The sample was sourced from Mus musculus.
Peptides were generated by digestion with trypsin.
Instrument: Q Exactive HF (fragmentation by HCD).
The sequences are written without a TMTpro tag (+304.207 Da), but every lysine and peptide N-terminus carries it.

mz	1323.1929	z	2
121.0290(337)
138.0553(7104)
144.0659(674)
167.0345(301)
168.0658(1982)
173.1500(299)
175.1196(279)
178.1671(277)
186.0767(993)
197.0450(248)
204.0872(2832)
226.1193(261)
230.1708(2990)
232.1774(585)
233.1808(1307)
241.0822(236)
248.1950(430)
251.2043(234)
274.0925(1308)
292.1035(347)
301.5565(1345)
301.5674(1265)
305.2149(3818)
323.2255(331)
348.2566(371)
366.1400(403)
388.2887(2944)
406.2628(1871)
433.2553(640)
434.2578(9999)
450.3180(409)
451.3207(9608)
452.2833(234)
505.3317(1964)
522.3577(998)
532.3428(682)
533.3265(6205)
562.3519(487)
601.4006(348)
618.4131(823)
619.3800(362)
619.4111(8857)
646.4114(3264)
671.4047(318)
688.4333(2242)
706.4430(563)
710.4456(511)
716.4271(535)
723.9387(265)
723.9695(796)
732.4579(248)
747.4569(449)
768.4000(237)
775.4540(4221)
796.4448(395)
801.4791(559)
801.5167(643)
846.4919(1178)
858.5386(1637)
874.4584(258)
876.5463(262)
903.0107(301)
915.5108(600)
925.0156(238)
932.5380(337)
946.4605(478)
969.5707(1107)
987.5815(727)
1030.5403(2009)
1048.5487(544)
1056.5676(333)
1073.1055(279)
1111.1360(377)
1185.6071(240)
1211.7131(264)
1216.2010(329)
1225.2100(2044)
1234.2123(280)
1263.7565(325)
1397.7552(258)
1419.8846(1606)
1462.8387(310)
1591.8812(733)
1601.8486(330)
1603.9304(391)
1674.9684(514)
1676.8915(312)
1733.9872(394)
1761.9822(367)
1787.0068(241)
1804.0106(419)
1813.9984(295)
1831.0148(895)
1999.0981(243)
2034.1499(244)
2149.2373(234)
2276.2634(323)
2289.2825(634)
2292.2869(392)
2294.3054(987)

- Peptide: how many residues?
  Length: 15 residues.

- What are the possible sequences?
  EVIEAS[+79.9663]DKEGLS[+79.9663]PAK [0.99]

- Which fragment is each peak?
  434.2578,b1
451.3207,y1
619.4111,y3
533.3265,b2
775.4540,b4
305.2149,whole tag
646.4114,b3
688.4333,y4-H3PO4
1030.5403,b7-H3PO4
505.3317,a2
406.2628,a1
858.5386,y6-H3PO4
1419.8846,y8-H3PO4
846.4919,b5
522.3577,y2
618.4131,a3
1591.8812,b9-H3PO4
987.5815,y7-H3PO4
801.5167,y5-H3PO4
915.5108,b6-H3PO4
710.4456,y8-H3PO4 2+
562.3519,internal KE
747.4569,a4
796.4448,b9-H3PO4 2+
1761.9822,b11-H3PO4
601.4006,y3-H2O
1462.8387,b8-H3PO4
732.4579,internal KEGL
768.4000,y4-H2O

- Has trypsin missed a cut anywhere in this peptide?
  1: after K8.